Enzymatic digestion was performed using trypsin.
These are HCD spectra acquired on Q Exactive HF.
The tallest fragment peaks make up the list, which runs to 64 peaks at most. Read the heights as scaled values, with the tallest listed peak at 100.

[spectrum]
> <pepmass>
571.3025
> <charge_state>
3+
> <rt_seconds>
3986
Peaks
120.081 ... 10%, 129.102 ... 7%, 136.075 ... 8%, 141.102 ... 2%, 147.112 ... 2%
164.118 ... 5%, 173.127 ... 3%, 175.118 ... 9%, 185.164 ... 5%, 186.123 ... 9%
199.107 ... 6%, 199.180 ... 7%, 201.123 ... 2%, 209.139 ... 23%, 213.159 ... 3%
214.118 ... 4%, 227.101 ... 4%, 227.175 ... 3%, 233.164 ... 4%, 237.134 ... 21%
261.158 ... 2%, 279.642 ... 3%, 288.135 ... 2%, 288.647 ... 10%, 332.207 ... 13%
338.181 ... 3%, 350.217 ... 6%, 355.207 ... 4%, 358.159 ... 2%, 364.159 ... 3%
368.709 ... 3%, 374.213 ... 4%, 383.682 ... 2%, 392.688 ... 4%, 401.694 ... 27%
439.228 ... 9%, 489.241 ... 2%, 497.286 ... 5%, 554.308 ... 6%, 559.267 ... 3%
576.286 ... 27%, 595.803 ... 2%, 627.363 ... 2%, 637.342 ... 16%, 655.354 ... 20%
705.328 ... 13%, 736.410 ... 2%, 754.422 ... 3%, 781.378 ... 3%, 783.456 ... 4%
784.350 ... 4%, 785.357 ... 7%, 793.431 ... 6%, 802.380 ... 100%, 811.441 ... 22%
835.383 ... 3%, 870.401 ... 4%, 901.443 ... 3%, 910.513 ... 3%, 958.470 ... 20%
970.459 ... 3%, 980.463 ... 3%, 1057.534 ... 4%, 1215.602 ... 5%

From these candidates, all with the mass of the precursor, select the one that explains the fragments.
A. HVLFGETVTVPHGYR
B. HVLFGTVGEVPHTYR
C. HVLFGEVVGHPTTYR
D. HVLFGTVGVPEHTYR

Option D. Matches among the b and y ions: 7 for A, 17 for B, 9 for C and 20 for D.

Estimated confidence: 0.99
Identified fragments: 120.081 = imm F, 136.075 = imm Y, 173.127 = internal-TV-CO, 175.118 = y1, 185.164 = internal-VL-CO, 199.107 = internal-PE-CO, 201.123 = internal-TV, 209.139 = a2, 213.159 = internal-VL, 227.101 = internal-PE, 233.164 = internal-LF-CO, 237.134 = b2, 261.158 = internal-LF, 279.642 = y4-H2O^2, 288.647 = y4^2, 332.207 = b3-H2O, 338.181 = y2, 350.217 = b3, 364.159 = internal-PEH, 368.709 = b7-H2O^2, 392.688 = y6-H2O^2, 401.694 = y6^2, 439.228 = y3, 497.286 = b4, 554.308 = b5, 576.286 = y4, 627.363 = a6, 655.354 = b6, 705.328 = y5, 736.410 = b7-H2O, 754.422 = b7, 785.357 = y6-NH3, 793.431 = b8-H2O, 802.380 = y6, 811.441 = b8, 901.443 = y7, 910.513 = b9, 958.470 = y8, 1057.534 = y9, 1215.602 = y11